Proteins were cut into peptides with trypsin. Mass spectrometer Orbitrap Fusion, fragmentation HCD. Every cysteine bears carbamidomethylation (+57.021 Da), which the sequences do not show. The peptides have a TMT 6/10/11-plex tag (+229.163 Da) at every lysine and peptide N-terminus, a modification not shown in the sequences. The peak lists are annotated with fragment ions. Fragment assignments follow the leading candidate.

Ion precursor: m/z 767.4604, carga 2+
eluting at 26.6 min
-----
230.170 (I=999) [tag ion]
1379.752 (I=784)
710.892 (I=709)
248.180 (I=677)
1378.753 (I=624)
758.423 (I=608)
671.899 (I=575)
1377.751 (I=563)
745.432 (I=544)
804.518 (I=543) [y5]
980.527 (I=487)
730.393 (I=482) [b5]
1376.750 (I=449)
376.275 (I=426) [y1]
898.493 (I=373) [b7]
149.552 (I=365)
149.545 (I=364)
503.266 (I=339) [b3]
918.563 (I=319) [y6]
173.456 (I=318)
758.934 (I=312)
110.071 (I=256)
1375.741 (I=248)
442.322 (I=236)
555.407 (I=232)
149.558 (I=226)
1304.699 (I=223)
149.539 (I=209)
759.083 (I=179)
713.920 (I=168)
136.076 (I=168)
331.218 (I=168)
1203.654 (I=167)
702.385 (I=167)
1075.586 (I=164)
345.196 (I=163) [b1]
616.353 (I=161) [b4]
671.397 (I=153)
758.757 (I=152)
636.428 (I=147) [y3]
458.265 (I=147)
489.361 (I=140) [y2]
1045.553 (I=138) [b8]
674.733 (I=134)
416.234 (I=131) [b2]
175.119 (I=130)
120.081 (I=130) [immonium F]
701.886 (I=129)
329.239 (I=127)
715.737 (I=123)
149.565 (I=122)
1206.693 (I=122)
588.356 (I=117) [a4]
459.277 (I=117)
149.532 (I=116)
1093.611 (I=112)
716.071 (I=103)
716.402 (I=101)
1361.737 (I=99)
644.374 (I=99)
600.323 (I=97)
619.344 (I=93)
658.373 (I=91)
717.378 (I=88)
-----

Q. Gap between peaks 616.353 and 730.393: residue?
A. The two peaks differ by 114.040; this matches asparagine (N), residue mass 114.043.

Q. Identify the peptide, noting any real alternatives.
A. DASINPAFLK - confident, 99%